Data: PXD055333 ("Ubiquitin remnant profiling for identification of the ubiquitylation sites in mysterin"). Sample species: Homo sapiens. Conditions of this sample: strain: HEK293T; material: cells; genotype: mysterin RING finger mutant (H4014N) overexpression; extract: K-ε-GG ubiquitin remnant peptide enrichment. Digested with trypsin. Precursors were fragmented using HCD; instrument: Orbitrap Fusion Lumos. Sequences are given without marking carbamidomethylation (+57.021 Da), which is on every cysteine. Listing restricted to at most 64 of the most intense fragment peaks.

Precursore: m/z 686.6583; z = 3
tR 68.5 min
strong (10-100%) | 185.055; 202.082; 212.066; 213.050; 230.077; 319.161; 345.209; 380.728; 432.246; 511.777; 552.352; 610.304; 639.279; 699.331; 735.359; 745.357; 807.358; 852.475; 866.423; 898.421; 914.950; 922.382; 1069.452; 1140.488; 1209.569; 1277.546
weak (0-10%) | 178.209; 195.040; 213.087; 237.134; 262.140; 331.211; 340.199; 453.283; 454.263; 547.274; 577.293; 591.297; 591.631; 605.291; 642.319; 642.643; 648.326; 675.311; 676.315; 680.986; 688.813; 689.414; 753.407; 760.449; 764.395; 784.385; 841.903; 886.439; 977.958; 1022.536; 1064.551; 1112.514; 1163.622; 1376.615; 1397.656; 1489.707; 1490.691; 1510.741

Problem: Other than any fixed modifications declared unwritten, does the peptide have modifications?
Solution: Yes, this peptide carries a diglycine remnant of ubiquitin on K4.

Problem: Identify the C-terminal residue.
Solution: K = lysine.

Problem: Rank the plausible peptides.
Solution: DNPK(+114.04)IVHAFDMEDLGDK, probability 99%

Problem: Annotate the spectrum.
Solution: a2 (202.082), b2-H2O (212.066), b2-NH3 (213.050), b2 (230.077), int VH (237.134), y2 (262.140), y3 (319.161), int PK(+114.04) (340.199), y4 (432.246), int PK(+114.04)I (453.283), y5 (547.274), int PK(+114.04)IV (552.352), y15^3+ (610.304), y11^2+ (639.279), y6 (676.315), p-NH3^3+ (680.986), y12^2+ (688.813), int PK(+114.04)IVH (689.414), y13^2+ (745.357), int PK(+114.04)IVHA (760.449), b6-NH3 (764.395), y7 (807.358), y14^2+ (866.423), y15^2+ (914.950), y8 (922.382), y9 (1069.452), y10 (1140.488), y11 (1277.546), y12 (1376.615), y13 (1489.707)